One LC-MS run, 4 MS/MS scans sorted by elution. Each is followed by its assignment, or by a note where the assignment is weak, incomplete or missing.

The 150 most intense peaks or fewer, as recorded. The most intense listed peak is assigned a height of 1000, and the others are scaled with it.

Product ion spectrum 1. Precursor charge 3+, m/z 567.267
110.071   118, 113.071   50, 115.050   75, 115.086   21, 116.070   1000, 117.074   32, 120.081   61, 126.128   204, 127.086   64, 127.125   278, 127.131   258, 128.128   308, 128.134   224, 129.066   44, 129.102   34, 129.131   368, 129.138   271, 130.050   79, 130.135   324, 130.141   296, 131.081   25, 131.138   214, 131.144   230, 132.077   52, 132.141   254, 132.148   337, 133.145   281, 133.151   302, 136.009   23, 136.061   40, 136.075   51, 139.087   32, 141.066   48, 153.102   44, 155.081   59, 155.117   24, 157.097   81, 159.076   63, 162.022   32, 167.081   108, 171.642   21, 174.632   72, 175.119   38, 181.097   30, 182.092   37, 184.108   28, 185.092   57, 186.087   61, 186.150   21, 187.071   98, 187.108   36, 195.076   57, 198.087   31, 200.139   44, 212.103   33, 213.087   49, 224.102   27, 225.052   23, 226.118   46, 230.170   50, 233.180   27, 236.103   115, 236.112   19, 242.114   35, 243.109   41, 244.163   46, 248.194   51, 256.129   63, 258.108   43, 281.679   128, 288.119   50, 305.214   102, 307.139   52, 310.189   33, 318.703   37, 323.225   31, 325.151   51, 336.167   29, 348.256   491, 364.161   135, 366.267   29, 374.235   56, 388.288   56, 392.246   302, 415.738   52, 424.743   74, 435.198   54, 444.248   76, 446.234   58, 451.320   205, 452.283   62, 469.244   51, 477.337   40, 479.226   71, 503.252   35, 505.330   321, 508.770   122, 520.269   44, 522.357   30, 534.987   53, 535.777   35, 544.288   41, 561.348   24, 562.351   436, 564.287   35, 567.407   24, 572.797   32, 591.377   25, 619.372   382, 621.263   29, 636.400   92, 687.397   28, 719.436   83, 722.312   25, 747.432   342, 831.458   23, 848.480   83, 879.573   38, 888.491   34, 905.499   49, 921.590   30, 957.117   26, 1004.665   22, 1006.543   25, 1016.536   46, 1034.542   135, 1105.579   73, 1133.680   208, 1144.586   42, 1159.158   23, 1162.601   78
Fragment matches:
m/z 116.070: y1 +P
m/z 187.108: y2 +A
m/z 392.246: b1 +[TMTpro]-S
m/z 505.330: b2 +L
m/z 562.351: b3 +G
m/z 619.372: b4 +G
m/z 747.432: b5 +Q
m/z 848.480: b6 +T
m/z 905.499: b7 +G
m/z 1034.542: b8 +E
m/z 1105.579: b9 +A
m/z 1162.601: b10 +G
m/z 256.129: y3-H3PO4
m/z 831.458: b6-NH3
m/z 1016.536: b8-H2O
m/z 1144.586: b10-H2O
m/z 477.337: a2
m/z 591.377: a4
m/z 719.436: a5
m/z 1006.543: a8
m/z 115.050: internal GG
m/z 127.086: internal GP-CO
m/z 129.066: internal AG
m/z 131.081: internal TG-CO
m/z 141.066: internal TG-H2O
m/z 155.081: internal GP
m/z 157.097: internal PS-CO
m/z 159.076: internal TG
m/z 167.081: internal PS-H2O
m/z 185.092: internal PS
m/z 186.087: internal GQ
m/z 187.071: internal GE
m/z 224.102: internal GPS-H2O
m/z 226.118: internal AGP
m/z 242.114: internal GPS
m/z 243.109: internal GGQ
m/z 258.108: internal GEA
m/z 288.119: internal TGE
m/z 305.214: intact tag
m/z 126.128: reporter
m/z 127.125: reporter
m/z 127.131: reporter
m/z 128.128: reporter
m/z 128.134: reporter
m/z 129.131: reporter
m/z 129.138: reporter
m/z 130.135: reporter
m/z 130.141: reporter
m/z 131.138: reporter
m/z 131.144: reporter
m/z 132.141: reporter
m/z 132.148: reporter
m/z 133.145: reporter
m/z 133.151: reporter
m/z 117.074: y1 iso1
Suggested sequence: [TMTpro]-SLGGQTGEAGPSS[Phospho]AP
ID confidence: tentative, 55%
Lower-ranked matches: [TMTpro]-SLGGQTGEAGPS[Phospho]SAP - tentative, 45%
Localization is not certain.

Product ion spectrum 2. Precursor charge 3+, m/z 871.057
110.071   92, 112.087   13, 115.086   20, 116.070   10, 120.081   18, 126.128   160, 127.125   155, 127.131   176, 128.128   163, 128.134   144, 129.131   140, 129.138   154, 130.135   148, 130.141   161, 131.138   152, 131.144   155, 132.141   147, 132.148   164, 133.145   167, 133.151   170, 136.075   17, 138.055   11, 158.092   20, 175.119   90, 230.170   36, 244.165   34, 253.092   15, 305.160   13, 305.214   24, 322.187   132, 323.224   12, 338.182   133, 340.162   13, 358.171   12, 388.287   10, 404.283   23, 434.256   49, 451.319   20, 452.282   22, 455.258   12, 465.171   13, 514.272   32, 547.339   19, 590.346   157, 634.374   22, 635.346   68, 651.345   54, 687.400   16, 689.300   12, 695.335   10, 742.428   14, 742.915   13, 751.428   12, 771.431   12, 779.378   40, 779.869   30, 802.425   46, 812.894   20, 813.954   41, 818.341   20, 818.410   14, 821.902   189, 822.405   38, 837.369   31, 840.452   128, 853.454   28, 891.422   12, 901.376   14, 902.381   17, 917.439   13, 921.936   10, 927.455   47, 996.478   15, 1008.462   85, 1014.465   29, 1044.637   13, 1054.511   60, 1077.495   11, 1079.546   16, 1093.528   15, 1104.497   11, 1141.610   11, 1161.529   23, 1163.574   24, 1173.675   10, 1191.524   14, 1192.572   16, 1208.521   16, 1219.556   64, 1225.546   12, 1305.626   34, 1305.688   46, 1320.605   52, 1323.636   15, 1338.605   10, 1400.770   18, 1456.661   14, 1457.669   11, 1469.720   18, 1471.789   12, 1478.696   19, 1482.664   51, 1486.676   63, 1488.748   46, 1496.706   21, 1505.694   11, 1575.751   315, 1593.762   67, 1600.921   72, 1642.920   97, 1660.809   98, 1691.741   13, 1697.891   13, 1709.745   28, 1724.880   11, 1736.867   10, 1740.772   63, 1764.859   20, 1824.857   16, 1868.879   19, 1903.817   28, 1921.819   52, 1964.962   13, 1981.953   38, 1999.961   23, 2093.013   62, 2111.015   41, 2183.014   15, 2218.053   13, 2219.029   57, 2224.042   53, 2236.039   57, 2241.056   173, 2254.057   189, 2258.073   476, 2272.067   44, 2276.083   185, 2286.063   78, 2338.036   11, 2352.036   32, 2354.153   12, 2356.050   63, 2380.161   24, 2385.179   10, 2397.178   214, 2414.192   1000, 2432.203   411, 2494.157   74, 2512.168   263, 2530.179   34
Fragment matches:
m/z 175.119: y1 +R
m/z 322.187: y2 +F
m/z 651.345: y5 +SLE
m/z 927.455: y7 +FE
m/z 837.369: y13^2+
m/z 434.256: b1 +[TMTpro]-E
m/z 547.339: b2 +L
m/z 634.374: b3 +S
m/z 771.431: b4 +H
m/z 158.092: y1-NH3
m/z 305.160: y2-NH3
m/z 996.478: y8-H3PO4
m/z 1225.546: y10-H3PO4
m/z 1478.696: y12-H3PO4
m/z 1575.751: y13-H3PO4
m/z 840.452: b5-H3PO4
m/z 1305.688: b9-H3PO4
m/z 110.071: immonium H
m/z 112.087: immonium R-NH3
m/z 120.081: immonium F
m/z 305.214: intact tag
m/z 126.128: reporter
m/z 127.125: reporter
m/z 127.131: reporter
m/z 128.128: reporter
m/z 128.134: reporter
m/z 129.131: reporter
m/z 129.138: reporter
m/z 130.135: reporter
m/z 130.141: reporter
m/z 131.138: reporter
m/z 131.144: reporter
m/z 132.141: reporter
m/z 132.148: reporter
m/z 133.145: reporter
m/z 133.151: reporter
Suggested sequence: [TMTpro]-ELSHS[Phospho]PPRDNS[Phospho]FESLEFR
ID confidence: fairly confident, 95%

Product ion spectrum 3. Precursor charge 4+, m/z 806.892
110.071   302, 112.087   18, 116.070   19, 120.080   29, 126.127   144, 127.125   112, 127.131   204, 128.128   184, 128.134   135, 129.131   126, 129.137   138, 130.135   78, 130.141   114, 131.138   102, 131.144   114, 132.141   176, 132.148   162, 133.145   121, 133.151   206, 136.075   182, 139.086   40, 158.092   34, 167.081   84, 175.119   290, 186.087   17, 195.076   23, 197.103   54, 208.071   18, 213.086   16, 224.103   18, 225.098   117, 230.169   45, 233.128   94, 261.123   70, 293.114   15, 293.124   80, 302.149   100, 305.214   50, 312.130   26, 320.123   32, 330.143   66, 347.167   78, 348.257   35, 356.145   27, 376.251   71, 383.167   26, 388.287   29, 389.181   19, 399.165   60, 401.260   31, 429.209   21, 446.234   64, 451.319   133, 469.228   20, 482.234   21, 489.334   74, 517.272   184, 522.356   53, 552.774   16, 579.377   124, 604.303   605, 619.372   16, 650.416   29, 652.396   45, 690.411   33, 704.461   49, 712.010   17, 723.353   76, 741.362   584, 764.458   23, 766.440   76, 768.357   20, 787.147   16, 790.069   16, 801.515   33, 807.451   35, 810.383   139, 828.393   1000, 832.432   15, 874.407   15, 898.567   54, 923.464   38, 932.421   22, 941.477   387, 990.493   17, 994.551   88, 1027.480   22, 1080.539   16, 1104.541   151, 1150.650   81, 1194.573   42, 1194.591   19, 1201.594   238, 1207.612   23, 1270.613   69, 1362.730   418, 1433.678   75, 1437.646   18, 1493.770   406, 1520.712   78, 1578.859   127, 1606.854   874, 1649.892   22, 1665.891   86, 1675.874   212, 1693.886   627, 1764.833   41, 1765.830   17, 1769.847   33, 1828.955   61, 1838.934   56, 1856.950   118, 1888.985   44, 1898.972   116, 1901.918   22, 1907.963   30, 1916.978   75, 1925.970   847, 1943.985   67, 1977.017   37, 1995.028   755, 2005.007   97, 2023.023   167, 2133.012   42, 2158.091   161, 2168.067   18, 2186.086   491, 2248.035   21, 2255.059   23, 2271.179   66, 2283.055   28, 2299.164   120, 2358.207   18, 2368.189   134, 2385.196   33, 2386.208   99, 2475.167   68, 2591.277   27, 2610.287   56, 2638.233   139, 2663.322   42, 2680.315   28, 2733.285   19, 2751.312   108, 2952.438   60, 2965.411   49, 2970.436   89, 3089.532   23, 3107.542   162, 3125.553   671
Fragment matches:
m/z 175.119: y1 +R
m/z 347.167: y3 +GD
m/z 446.234: y4 +V
m/z 517.272: y5 +A
m/z 604.303: y6 +S
m/z 741.362: y7 +H
m/z 828.393: y8 +S
m/z 941.477: y9 +I
m/z 1104.541: y10 +Y
m/z 552.774: y10^2+
m/z 1201.594: y11 +P
m/z 376.251: b1 +[TMTpro]-A
m/z 489.334: b2 +I
m/z 652.396: b3 +Y
m/z 766.440: b4 +N
m/z 994.551: b6 +ID
m/z 1150.650: b7 +R
m/z 1362.730: b9 +PD
m/z 1493.770: b10 +M
m/z 1606.854: b11 +I
m/z 1693.886: b12 +S
m/z 1856.950: b13 +Y
m/z 158.092: y1-NH3
m/z 330.143: y3-NH3
m/z 429.209: y4-NH3
m/z 723.353: y7-H2O
m/z 810.383: y8-H2O
m/z 923.464: y9-H2O
m/z 1270.613: y12-H3PO4
m/z 1433.678: y13-H3PO4
m/z 1520.712: y14-H3PO4
m/z 1764.833: y16-H3PO4
m/z 2133.012: y19-H3PO4
m/z 2248.035: y20-H3PO4
m/z 2475.167: y22-H3PO4
m/z 2638.233: y23-H3PO4
m/z 2751.312: y24-H3PO4
m/z 1675.874: b12-H2O
m/z 1838.934: b13-H2O
m/z 1925.970: b14-H3PO4
m/z 2023.023: b15-H3PO4
m/z 2186.086: b16-H3PO4
m/z 2299.164: b17-H3PO4
m/z 2386.208: b18-H3PO4
m/z 2610.287: b20-H3PO4
m/z 2952.438: b24-H3PO4
m/z 348.257: a1
m/z 1578.859: a11
m/z 1665.891: a12
m/z 1828.955: a13
m/z 197.103: internal SH-CO
m/z 213.086: internal PD
m/z 225.098: internal SH
m/z 233.128: internal PY-CO
m/z 261.123: internal PY
m/z 312.130: internal SHS
m/z 383.167: internal SHSA
m/z 110.071: immonium H
m/z 112.087: immonium R-NH3
m/z 136.075: immonium Y
m/z 305.214: intact tag
m/z 126.127: reporter
m/z 127.125: reporter
m/z 127.131: reporter
m/z 128.128: reporter
m/z 128.134: reporter
m/z 129.131: reporter
m/z 129.137: reporter
m/z 130.135: reporter
m/z 130.141: reporter
m/z 131.138: reporter
m/z 131.144: reporter
m/z 132.141: reporter
m/z 132.148: reporter
m/z 133.145: reporter
m/z 133.151: reporter
m/z 1765.830: y16-H3PO4 iso1
Suggested sequence: [TMTpro]-AIYNIDRPDMISYS[Phospho]PYISHSAVGDR
ID confidence: confident, 99%

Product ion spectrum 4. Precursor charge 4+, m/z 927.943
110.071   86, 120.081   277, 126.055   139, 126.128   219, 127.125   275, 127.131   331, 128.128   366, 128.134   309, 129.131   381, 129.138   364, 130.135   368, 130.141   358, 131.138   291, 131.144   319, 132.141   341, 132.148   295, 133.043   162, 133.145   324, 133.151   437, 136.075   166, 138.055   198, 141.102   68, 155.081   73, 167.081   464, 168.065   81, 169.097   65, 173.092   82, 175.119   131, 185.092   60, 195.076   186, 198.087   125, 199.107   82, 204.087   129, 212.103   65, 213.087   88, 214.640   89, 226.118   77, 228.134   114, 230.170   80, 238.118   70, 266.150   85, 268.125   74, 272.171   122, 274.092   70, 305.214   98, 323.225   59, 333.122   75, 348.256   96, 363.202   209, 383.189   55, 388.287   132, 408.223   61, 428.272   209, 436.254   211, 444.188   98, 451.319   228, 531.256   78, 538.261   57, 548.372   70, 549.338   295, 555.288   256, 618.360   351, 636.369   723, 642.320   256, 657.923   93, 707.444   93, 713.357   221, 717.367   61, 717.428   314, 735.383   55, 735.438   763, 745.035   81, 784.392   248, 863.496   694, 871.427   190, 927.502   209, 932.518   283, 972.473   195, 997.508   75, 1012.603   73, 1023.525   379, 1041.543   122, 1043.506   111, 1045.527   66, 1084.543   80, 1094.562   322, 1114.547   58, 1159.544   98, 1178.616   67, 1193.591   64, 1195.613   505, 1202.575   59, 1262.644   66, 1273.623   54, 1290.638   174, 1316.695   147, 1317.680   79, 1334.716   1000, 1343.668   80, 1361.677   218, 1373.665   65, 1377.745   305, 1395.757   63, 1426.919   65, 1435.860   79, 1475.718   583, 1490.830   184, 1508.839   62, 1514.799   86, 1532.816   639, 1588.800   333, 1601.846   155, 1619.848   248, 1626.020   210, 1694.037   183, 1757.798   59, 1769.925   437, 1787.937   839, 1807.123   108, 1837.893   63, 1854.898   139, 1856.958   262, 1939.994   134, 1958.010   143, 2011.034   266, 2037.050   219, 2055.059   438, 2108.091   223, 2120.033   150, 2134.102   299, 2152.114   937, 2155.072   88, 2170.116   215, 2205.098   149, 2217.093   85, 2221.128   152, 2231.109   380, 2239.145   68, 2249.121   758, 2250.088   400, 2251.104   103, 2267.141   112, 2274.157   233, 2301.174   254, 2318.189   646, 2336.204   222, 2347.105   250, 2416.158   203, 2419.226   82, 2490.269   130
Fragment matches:
m/z 175.119: y1 +R
m/z 272.171: y2 +P
m/z 428.272: y3 +R
m/z 214.640: y3^2+
m/z 717.367: y6 +SSD
m/z 1041.543: y9 +NPL
m/z 1334.716: y12 +PPV
m/z 1532.816: y14 +PT
m/z 1619.848: y15 +S
m/z 1787.937: y17 +PA
m/z 2250.088: y21
m/z 436.254: b1 +[TMTpro]-M
m/z 549.338: b2 +L
m/z 636.369: b3 +S
m/z 735.438: b4 +V
m/z 863.496: b5 +Q
m/z 1023.525: b6 +C[Carbamidomethyl]
m/z 1094.562: b7 +A
m/z 1195.613: b8 +T
m/z 1316.695: y12-H2O
m/z 1317.680: y12-NH3
m/z 1514.799: y14-H2O
m/z 1601.846: y15-H2O
m/z 1769.925: y17-H2O
m/z 1856.958: y18-H3PO4
m/z 1958.010: y19-H3PO4
m/z 2055.059: y20-H3PO4
m/z 2152.114: y21-H3PO4
m/z 2416.158: y23-H3PO4
m/z 618.360: b3-H2O
m/z 717.428: b4-H2O
m/z 1361.677: b10-H3PO4
m/z 707.444: a4
m/z 141.102: internal PA-CO
m/z 155.081: internal AT-H2O
m/z 167.081: internal SP-H2O
m/z 169.097: internal PA
m/z 173.092: internal AT
m/z 185.092: internal SP
m/z 199.107: internal TP
m/z 212.103: internal NP
m/z 228.134: internal VQ
m/z 333.122: internal C[Carbamidomethyl]AT
m/z 383.189: internal SPTP
m/z 408.223: internal PPVN
m/z 133.043: immonium C(cam)
m/z 305.214: intact tag
m/z 126.128: reporter
m/z 127.125: reporter
m/z 127.131: reporter
m/z 128.128: reporter
m/z 128.134: reporter
m/z 129.131: reporter
m/z 129.138: reporter
m/z 130.135: reporter
m/z 130.141: reporter
m/z 131.138: reporter
m/z 131.144: reporter
m/z 132.141: reporter
m/z 132.148: reporter
m/z 133.145: reporter
m/z 133.151: reporter
m/z 2251.104: y21 iso1
Suggested sequence: [TMTpro]-MLSVQC[Carbamidomethyl]ATPS[Phospho]PPTS[Phospho]PASPTPPVNPLSSDRPR
ID confidence: tentative, 55%
Lower-ranked matches: [TMTpro]-MLSVQC[Carbamidomethyl]ATPS[Phospho]PPTSPAS[Phospho]PTPPVNPLSSDRPR - doubtful, 35%
Localization is not certain.

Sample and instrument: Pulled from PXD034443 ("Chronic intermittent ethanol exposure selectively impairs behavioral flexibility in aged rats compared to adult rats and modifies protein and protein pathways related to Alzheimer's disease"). Taxonomy: Rattus norvegicus. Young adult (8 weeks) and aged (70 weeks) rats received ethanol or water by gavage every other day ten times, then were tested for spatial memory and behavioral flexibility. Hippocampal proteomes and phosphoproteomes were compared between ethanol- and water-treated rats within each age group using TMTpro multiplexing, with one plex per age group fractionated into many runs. Conditions of this sample: material: hippocampus; time: aged (70 weeks old at start); extract: phosphopeptide enrichment; tmt mix: ethanol gavage and water gavage rats; fraction: 4. Proteins were subjected to digestion with trypsin. Spectrometer: Q Exactive HF.